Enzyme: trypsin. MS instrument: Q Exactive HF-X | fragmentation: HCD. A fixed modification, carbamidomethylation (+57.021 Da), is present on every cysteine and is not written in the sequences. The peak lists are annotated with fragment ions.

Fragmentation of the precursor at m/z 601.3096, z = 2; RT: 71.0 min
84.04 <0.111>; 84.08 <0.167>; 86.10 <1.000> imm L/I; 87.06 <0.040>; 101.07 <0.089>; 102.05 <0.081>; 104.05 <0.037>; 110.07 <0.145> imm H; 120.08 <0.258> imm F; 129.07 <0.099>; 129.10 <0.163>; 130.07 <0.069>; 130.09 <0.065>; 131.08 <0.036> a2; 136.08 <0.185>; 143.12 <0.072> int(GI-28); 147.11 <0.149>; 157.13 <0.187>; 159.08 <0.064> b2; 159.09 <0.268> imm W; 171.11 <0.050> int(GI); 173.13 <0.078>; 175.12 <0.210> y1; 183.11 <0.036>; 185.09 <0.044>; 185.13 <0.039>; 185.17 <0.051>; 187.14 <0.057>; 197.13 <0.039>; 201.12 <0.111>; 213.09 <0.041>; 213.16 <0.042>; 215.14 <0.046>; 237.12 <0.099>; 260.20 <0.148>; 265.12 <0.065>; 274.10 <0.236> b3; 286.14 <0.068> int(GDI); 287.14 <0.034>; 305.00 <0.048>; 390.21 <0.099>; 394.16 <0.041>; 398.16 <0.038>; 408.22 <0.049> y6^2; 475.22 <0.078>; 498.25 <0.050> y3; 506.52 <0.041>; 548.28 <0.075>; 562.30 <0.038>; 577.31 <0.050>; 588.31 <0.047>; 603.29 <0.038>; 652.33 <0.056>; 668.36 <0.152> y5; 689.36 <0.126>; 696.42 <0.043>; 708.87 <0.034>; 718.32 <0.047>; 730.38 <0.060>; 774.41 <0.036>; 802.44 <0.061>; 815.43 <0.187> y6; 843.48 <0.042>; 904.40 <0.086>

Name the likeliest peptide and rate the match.
TGDIFGIHWR (high, 99%)

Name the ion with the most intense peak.
m/z 86.10 is identified as imm L/I, representing the immonium ion of leucine or isoleucine.

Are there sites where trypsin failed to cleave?
None.

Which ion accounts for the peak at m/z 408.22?
m/z 408.22 is labelled y6^2, which refers to the last 6 residues (FGIHWR), charge 2+.

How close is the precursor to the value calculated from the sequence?
Expected m/z 601.3093; deviation +0.5 ppm.